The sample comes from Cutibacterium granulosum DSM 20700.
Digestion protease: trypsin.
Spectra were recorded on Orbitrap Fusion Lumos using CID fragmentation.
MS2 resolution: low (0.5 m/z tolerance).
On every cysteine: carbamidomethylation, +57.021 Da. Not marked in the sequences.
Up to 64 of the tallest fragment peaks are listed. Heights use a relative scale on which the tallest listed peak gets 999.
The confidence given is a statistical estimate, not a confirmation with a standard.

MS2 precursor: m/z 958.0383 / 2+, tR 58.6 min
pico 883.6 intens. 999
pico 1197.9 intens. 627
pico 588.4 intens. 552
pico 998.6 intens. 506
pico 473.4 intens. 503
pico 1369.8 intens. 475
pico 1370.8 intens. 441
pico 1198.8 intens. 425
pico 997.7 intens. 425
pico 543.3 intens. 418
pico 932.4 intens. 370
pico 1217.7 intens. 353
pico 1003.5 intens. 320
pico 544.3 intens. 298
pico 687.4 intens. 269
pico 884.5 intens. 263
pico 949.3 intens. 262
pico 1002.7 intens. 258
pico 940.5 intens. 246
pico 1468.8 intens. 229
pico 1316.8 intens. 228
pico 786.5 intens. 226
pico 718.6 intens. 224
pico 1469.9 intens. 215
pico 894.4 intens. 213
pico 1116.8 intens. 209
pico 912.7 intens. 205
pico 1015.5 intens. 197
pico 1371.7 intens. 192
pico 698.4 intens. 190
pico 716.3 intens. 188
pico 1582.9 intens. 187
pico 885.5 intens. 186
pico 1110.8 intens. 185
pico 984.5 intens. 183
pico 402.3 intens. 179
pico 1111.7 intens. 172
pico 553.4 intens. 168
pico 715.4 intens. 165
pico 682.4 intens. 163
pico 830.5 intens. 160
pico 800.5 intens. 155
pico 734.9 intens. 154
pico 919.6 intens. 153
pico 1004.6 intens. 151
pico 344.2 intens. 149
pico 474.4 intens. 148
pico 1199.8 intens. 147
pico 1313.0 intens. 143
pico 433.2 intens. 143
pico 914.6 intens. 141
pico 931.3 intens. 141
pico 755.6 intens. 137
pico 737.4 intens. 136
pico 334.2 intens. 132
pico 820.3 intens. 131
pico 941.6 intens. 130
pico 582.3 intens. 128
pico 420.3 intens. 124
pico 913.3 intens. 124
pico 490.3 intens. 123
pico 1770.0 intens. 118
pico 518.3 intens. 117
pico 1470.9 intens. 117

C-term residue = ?
Residue: lysine (K).

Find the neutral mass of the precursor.
Taking the proton mass 1.00728 off the m/z and then multiplying by 2 gives 1914.062 Da.

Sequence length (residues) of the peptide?
It contains 18 residues.

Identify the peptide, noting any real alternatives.
1) IYGIVGDSLNPVVDAVRK - high, 99%

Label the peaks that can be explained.
334.2 b3
402.3 y3
473.4 y4
474.4 y4 M+1
518.3 a5
588.4 y5
687.4 y6
786.5 y7
820.3 y16++
883.6 y8
884.5 y8 M+1
949.3 parent-H2O++
997.7 y9
1015.5 b10-NH3
1110.8 y10
1197.9 y11
1198.8 y11 M+1
1369.8 y13
1370.8 y13 M+1
1468.8 y14
1469.9 y14 M+1

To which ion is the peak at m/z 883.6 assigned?
The ion y8 accounts for m/z 883.6: the last 8 residues (PVVDAVRK), charge 1+.

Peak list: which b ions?
b3.